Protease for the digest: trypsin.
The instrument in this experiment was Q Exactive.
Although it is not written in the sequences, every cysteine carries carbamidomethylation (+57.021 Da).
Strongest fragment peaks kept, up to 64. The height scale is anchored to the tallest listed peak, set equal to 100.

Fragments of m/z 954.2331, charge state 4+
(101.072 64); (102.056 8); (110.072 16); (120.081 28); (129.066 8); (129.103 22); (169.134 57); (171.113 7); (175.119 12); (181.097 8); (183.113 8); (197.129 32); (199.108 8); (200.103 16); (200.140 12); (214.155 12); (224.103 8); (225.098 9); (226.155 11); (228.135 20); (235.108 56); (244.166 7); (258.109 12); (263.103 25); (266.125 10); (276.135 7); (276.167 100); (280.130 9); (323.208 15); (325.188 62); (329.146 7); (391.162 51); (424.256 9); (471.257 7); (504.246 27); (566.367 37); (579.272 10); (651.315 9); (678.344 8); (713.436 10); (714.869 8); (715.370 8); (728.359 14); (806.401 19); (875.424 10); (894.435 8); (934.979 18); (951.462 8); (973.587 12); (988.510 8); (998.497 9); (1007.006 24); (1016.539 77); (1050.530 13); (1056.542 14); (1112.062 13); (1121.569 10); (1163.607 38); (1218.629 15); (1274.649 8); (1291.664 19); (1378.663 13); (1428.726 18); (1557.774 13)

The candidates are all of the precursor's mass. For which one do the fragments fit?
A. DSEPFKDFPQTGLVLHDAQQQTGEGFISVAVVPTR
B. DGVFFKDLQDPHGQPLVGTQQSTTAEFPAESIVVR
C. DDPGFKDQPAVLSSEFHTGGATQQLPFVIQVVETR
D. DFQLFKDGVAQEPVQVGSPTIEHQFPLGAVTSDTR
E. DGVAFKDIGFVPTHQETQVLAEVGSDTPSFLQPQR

The answer is D. b and y ion matches: 2 for A, 2 for B, 2 for C, 24 for D and 2 for E.

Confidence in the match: 0.99
Identified fragments: [(276.17, "y2"), (1016.54, "y10"), (101.07, "imm. Q"), (325.19, "PVQ internal"), (169.13, "PV-28 internal"), (235.11, "a2"), (391.16, "b3"), (1163.61, "y11"), (197.13, "PV internal"), (120.08, "imm. F"), (504.25, "b4"), (263.10, "b2"), (1007.01, "y19^2"), (228.14, "VQ internal"), (1291.66, "y12"), (806.40, "y8"), (934.98, "y17^2"), (1428.73, "y13"), (200.10, "AQ internal"), (110.07, "imm. H"), (1218.63, "y23^2"), (1056.54, "y20^2"), (1112.06, "y21-17^2"), (1378.66, "b12"), (1557.77, "y14"), (1050.53, "b9"), (175.12, "y1"), (200.14, "VQ-28 internal"), (258.11, "QE internal"), (1121.57, "b10"), (579.27, "y5"), (266.13, "HQ internal"), (998.50, "y19-17^2"), (651.32, "b5"), (424.26, "PVQV internal"), (715.37, "y13^2 iso1"), (714.87, "y13^2"), (199.11, "PT internal"), (1274.65, "y12-17"), (894.44, "b7"), (951.46, "b8"), (102.06, "imm. E"), (129.07, "GA internal"), (678.34, "y6"), (181.10, "PT-18 internal"), (171.11, "VA internal"), (276.14, "FQ internal"), (329.15, "AQE internal")]